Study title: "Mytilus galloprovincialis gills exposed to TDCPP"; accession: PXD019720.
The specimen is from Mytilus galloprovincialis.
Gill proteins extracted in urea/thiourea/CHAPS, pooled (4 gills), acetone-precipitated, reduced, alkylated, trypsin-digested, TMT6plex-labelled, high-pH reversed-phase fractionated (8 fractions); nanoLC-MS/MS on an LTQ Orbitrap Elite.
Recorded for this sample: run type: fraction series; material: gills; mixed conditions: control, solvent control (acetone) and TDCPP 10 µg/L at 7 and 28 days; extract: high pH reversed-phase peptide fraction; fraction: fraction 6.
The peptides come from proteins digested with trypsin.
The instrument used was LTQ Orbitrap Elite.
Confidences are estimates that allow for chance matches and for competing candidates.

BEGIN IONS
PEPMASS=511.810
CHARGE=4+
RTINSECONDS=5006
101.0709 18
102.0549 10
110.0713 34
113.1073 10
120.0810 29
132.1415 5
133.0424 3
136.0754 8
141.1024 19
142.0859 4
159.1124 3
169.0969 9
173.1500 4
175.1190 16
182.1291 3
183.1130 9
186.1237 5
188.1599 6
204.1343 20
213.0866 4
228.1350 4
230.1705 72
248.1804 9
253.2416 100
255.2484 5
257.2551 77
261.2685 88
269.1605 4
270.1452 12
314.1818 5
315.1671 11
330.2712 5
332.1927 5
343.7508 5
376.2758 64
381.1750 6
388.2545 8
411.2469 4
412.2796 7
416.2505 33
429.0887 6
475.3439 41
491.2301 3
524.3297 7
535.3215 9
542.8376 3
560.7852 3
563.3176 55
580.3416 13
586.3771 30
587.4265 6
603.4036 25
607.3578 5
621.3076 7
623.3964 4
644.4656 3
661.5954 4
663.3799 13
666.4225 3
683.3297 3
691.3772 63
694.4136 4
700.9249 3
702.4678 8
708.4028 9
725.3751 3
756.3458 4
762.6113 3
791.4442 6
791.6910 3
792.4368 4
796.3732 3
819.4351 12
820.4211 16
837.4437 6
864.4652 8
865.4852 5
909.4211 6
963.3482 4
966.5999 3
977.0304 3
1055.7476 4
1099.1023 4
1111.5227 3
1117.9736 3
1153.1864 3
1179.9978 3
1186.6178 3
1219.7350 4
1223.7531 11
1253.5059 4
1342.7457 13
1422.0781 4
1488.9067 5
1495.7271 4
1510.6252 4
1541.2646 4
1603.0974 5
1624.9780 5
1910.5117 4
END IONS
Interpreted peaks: 101.07 -> imm. Q; 102.05 -> imm. E; 110.07 -> imm. H; 120.08 -> imm. F; 230.17 -> whole tag; 343.75 -> b2^2+; 376.28 -> y1; 412.28 -> b3^2+; 475.34 -> y2; 542.84 -> b5^2+; 586.38 -> y3-NH3; 587.43 -> b1; 603.40 -> y3; 607.36 -> b6^2+; 702.47 -> y4; 1342.75 -> b7
Sequence: [+229.1629]-K[+229.1629]VHFNEEVQVK[+229.1629]
Match confidence: 0.99
Elemental formula: C85[13C]12H157N20[15N]3O24
Monoisotopic mass: 2043.2085 Da
Bonds covered: 9 of 10
Organism: Mytilus galloprovincialis
Precursor neutral mass: 2043.211 Da
Stretches of unproven order: F4-N5